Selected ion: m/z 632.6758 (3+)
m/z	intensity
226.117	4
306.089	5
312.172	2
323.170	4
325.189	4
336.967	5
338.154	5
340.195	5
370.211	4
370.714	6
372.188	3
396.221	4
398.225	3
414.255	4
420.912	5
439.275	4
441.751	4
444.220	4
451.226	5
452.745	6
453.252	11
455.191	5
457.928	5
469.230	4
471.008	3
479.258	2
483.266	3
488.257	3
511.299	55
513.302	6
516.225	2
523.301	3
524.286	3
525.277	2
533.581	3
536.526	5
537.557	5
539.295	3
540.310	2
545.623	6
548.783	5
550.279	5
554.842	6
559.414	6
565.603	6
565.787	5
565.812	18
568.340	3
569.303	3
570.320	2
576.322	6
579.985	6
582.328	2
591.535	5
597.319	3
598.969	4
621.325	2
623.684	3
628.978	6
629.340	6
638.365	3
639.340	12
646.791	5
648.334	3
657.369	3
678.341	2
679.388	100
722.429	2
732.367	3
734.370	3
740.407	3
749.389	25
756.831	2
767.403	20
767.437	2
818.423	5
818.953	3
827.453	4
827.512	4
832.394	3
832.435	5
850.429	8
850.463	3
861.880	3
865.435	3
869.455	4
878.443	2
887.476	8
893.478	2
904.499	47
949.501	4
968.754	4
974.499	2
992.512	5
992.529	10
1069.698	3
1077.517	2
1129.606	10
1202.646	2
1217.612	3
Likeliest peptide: AATPQVAQPQPQPAPAPAR, probable
Formula: C83H134N26O25
Monoisotopic mass: 1895.0013 Da
Error: +2.2 ppm
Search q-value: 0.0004
From protein: Bactofilin B BacB (bacB, A0A0H3CDZ6)
Residues: 22-40
Taxon: Caulobacter vibrioides
Measured neutral mass: 1895.006 Da
Order not shown by the fragments: A1-A7, P9-Q10, P11-Q12, P15-R19
Peak annotations: b(3)-H2O = 226.117; b(4)-H2O = 323.170; y(7)^2 = 340.195; int(PQVA) = 396.221; b(5)-H2O = 451.226; y(9)^2 = 452.745; y(5) = 511.299; y(6) = 582.328; b(7)-H2O = 621.325; y(12)^2 = 629.340; b(7) = 639.340; y(7) = 679.388; b(8)-H2O = 749.389; b(8) = 767.403; y(16)-NH3^2 = 818.423; y(9)-NH3 = 887.476; y(9) = 904.499; b(10)-H2O = 974.499; b(10) = 992.512; y(11) = 1129.606; b(12) = 1217.612

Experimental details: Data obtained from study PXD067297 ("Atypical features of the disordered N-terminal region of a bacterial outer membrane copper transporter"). Origin (species): Caulobacter vibrioides NA1000. Sample details: strain: NA1000; medium: PYE. Proteins were proteolysed with trypsin. MS used: timsTOF Pro.